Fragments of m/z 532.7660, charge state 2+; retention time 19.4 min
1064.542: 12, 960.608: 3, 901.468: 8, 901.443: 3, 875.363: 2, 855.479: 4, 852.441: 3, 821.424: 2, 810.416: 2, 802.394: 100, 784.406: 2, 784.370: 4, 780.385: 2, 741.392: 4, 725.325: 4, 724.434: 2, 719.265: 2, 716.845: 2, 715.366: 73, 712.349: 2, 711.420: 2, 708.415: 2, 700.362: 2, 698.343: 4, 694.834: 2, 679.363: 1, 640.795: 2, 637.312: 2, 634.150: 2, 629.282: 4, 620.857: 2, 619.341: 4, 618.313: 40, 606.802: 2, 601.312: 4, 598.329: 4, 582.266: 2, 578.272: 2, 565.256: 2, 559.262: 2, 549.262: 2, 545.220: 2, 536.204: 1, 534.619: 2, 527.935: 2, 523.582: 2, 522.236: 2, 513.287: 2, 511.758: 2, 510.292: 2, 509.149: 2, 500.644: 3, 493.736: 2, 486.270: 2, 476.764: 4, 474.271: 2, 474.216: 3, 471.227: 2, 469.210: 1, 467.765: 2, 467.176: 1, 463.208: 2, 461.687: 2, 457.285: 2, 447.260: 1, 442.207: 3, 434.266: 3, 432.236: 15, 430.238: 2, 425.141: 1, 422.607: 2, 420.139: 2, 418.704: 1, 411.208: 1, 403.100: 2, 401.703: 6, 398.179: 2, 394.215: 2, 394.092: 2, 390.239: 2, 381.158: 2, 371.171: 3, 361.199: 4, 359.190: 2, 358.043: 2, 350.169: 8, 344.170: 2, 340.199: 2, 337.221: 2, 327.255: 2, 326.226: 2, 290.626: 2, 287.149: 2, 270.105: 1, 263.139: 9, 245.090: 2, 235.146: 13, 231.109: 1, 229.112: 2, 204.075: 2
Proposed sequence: YVSPWAWR
Confidence: 99%
Monoisotopic mass: 1063.5240 Da | Precursor error: -6.1 ppm | Bonds covered: 6 of 7 | Protein's organism: Akkermansia muciniphila | Observed mass: 1063.517 Da
Assignments:
235.146: a2+
263.139: b2+
344.170: y2-NH3+
350.169: b3+
361.199: y2+
371.171: internal SPW
401.703: y6++
432.236: y3+
442.207: internal SPWA
618.313: y4+
698.343: y5-NH3+
715.366: y5+
802.394: y6+
901.468: y7+

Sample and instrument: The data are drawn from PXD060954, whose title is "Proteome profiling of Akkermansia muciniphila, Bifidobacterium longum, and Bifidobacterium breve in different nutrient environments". organism=Akkermansia muciniphila ATCC BAA-835. Sample conditions: strain: ATCC BAA-835; treatment: monoculture; medium: BHI base medium; material: cell pellet; time: 24 h. The peptides come from proteins digested with trypsin. Source instrument: timsTOF Pro.